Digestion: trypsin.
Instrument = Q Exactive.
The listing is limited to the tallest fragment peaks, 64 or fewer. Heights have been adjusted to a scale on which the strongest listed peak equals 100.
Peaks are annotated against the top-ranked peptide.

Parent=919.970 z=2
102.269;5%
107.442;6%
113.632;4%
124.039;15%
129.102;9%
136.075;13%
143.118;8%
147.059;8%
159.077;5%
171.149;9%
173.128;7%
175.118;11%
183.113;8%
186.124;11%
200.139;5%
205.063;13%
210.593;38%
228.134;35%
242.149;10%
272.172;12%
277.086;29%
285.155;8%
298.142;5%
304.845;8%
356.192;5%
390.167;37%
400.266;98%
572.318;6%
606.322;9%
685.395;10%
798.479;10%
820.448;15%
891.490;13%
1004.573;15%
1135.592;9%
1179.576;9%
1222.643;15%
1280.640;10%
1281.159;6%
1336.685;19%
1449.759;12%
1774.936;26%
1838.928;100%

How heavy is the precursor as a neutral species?
That works out to 1837.925 Da: (m/z − 1.00728) × 2.

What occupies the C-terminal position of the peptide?
Lysine (K).

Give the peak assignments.
129.102 (y1-H2O), 277.086 (b2), 390.167 (b3), 606.322 (y5), 820.448 (y7), 891.490 (y8), 1004.573 (y9), 1135.592 (y10), 1222.643 (y11), 1336.685 (y12), 1449.759 (y13), 1838.928 (precursor)

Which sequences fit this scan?
M[Oxidation]EILNSMLATLSESRK
Conf.: near certain